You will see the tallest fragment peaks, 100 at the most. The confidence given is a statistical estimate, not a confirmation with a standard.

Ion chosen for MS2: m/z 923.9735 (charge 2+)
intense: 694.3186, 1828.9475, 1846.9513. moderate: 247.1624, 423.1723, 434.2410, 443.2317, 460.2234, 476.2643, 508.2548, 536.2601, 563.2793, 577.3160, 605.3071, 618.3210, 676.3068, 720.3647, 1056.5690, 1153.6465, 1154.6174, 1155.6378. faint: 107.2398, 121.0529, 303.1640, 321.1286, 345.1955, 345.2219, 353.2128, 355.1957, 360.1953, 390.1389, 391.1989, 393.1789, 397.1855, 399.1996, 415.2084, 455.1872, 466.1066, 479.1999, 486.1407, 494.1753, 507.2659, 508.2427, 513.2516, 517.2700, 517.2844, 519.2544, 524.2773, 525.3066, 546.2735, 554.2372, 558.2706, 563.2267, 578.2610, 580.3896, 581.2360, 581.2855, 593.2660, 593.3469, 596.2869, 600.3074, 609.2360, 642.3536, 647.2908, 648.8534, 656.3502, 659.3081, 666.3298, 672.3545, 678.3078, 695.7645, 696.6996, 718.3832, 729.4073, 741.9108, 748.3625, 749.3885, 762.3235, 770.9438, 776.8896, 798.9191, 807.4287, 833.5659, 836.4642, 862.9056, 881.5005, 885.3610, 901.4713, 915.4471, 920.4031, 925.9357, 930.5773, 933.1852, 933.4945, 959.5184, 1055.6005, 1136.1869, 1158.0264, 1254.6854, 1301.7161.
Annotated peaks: 345.2219: y3 +VAR, 476.2643: y4 +M, 605.3071: y5 +E, 718.3832: y6 +L, 959.5184: y8 +QL, 1056.5690: y9 +P, 1153.6465: y10 +P, 577.3160: y10²⁺, 1254.6854: y11 +T, 656.3502: y12²⁺ +G, 423.1723: b4, 536.2601: b5 +L, 593.2660: b6 +G, 694.3186: b7 +T, 676.3068: b7-H2O, 508.2548: a5, 915.4471: parent-NH3²⁺, 1846.9513: parent
Sequence: YAMGLGTPPQLLEMVAR
Estimated probability: 0.90
Error: -8.5 ppm
Backbone bonds with an ion: 10 of 16
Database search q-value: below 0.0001
Protein's organism: Akkermansia muciniphila
Observed mass: 1845.932 Da

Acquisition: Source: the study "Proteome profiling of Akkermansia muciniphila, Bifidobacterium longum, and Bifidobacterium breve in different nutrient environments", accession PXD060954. The origin of the sample is Akkermansia muciniphila ATCC BAA-835. Experimental condition: strain: ATCC BAA-835; treatment: monoculture; medium: BHI base medium; material: cell pellet; time: 24 h. Protease used: trypsin. These spectra were measured on timsTOF Pro.